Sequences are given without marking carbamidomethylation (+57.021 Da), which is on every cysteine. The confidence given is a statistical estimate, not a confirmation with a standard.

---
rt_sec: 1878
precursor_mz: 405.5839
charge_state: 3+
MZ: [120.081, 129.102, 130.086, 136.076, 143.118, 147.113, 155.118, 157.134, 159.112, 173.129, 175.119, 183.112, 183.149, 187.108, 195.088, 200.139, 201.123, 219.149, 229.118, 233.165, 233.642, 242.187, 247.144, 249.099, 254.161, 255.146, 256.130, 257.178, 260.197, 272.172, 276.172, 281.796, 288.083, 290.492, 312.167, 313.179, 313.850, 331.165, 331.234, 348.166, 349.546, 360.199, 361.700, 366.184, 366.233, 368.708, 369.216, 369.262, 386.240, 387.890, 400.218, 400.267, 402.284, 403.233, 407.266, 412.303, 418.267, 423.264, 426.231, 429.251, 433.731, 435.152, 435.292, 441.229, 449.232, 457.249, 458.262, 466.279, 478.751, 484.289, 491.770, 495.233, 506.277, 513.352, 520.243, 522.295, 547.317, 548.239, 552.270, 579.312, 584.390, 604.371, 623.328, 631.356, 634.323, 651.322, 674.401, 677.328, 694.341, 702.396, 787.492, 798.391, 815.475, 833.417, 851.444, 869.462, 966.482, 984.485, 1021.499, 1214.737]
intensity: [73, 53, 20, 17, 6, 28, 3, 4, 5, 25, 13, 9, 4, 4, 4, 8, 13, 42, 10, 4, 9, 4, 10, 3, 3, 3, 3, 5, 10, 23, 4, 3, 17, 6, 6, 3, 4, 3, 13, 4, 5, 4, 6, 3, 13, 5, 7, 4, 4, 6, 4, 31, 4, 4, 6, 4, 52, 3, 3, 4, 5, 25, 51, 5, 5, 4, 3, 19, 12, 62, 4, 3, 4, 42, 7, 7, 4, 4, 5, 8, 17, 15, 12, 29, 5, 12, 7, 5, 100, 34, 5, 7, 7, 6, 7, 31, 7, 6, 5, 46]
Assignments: 120.081 b2-NH3^2+, 484.289 b4, 1214.737 prec, 513.352 y4, 702.396 b6, 400.267 y3, 631.356 b5, 272.172 y2, 466.279 b4-H2O, 584.390 y5, 366.233 y6^2+, 175.119 y1, 233.642 b4-H2O^2+, 815.475 b7, 674.401 a6, 257.178 y4^2+, 369.262 b3, 255.146 y2-NH3, 254.161 y2-H2O
Suggested sequence: RVIDFAIKPR (confidence 0.99)
Modifications: none | Explained intensity: 34% | Backbone bonds with an ion: 7 of 9 | From protein: Probable electron transfer flavoprotein subunit beta (CAALFM_CR09510CA, A0A1D8PTZ6) | Neutral mass: 1213.730 Da

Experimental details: The sample material stems from Candida albicans. Recorded for this sample: strain: T0; genotype: wild type; material: cells; medium: YPD; time: exponential phase (OD 1.0-1.5). The proteins underwent trypsin digestion. The measurements were made on Q Exactive.